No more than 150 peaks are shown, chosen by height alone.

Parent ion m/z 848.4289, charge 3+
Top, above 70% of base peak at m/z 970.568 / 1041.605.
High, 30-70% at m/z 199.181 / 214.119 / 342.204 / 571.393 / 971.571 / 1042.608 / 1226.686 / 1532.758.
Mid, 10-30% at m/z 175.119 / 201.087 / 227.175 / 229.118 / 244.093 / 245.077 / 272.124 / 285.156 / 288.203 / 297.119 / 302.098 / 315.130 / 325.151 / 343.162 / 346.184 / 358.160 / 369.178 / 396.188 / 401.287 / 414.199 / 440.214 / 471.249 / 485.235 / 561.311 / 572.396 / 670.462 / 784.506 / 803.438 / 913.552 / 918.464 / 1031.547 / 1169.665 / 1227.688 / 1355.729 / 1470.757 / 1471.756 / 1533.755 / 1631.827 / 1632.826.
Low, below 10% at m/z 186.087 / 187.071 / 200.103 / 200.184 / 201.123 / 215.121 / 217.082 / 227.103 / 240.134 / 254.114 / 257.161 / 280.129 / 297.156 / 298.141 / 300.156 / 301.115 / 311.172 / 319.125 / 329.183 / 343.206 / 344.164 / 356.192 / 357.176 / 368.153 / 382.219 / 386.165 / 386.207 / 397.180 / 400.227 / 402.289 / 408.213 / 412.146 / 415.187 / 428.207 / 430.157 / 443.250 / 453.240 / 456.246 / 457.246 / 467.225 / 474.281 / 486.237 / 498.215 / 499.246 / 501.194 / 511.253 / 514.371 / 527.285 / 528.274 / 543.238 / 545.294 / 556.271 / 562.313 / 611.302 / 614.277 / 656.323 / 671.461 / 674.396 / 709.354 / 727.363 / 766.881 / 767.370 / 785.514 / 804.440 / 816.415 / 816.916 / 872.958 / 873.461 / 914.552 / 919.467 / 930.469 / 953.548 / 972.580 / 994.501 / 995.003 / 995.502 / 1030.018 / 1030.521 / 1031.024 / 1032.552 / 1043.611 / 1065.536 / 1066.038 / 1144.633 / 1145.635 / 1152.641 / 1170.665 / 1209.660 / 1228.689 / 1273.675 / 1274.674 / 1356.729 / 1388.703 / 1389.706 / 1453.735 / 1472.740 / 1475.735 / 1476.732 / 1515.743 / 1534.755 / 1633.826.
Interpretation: AAAAEAAGADIVGSDELIDEISKGNR (prob. 99%)
Modifications: none
Molecular formula: C105H175N31O42
Theoretical neutral mass: 2542.2511 Da
Intensity explained: 37%
Cleavages seen: 21 of 25
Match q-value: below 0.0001
Protein: Large ribosomal subunit protein uL1 (rplA, A0ABY6I9X2)
Neutral mass: 2542.265 Da
Labelled peaks: 214.119 b(3); 1532.758 y(14); 342.204 int. LID; 272.124 int. AAE; 175.119 y(1); 1533.755 y(14)+i; 343.162 int. AAAE; 561.311 y(5); 918.464 y(8); 414.199 b(5); 285.156 b(4); 315.130 int. AGAD; 346.184 y(3); 1631.827 y(15); 803.438 y(7); 485.235 b(6); 1031.547 y(9); 244.093 int. GAD; 1632.826 y(15)+i; 396.188 b(5)-H2O; 358.160 int. DEL; 1534.755 y(14)+2i; 257.161 a(4); 994.501 y(19)(2+); 357.176 int. GADI; 995.003 y(19)(2+)+i; 1273.675 y(11); 674.396 y(6); 1144.633 y(10); 766.881 y(14)(2+); 919.467 y(8)+i; 1475.735 y(13); 1030.018 y(20)(2+); 816.415 y(15)(2+); 1030.521 y(20)(2+)+i; 1388.703 y(12); 1032.552 y(9)+i; 816.916 y(15)(2+)+i; 1065.536 y(21)(2+); 467.225 b(6)-H2O; 474.281 y(4); 1476.732 y(13)+i; 1066.038 y(21)(2+)+i; 200.103 int. AAG; 995.502 y(19)(2+)+2i; 804.440 y(7)+i; 562.313 y(5)+i; 872.958 y(16)(2+); 1274.674 y(11)+i; 300.156 int. ADI; 254.114 int. AAE-H2O; 1633.826 y(15)+2i; 1145.635 y(10)+i; 528.274 a(7); 1389.706 y(12)+i; 556.271 b(7); 215.121 b(3)+i; 1031.024 y(20)(2+)+2i; 343.206 int. LID+i; 486.237 b(6)+i; 930.469 y(17)(2+); 873.461 y(16)(2+)+i; 344.164 int. AAAE+i

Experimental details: Material from Streptomyces peucetius subsp. caesius was analysed. The protease here was trypsin. The instrument in this experiment was Q Exactive HF; ions were fragmented by HCD.